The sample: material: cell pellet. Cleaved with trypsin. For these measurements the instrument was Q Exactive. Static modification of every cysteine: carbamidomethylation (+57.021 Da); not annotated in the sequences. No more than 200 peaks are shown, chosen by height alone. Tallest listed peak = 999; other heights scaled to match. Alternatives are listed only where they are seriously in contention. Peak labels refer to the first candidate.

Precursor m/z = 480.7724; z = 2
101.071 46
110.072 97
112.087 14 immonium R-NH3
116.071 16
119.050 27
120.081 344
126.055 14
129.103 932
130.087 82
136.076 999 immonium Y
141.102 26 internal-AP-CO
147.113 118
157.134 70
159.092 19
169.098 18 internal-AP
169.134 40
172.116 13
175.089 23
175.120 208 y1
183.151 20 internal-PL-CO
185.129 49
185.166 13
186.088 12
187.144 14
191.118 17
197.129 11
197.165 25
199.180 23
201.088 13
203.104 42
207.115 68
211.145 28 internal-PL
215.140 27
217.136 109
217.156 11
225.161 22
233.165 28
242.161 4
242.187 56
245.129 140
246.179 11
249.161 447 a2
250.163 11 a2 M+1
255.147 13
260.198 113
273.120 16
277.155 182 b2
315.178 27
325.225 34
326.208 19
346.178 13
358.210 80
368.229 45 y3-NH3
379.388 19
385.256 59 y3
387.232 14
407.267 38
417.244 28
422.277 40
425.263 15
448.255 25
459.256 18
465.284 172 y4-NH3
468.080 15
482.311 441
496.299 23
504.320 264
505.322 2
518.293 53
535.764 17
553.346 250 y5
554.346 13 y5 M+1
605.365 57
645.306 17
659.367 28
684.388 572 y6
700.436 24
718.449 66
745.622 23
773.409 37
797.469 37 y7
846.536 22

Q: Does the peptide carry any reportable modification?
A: No.

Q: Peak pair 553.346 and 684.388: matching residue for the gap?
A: The match is methionine (M): gap 131.042, residue mass 131.040.

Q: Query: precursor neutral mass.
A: By the relation M = (m/z − 1.00728) × 2, M is 959.530 Da.

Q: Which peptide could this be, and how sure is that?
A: YLMAPPLR
Confidence in the match: 0.95
Close rivals: none close
Likely also present: LKLTPFLK [z=2] - y1 (147.11) | b2 (242.19) | y2 (260.20) | y3 (407.27) | y4 (504.32) | y5 (605.37) | b6 (700.44) | y6 (718.45)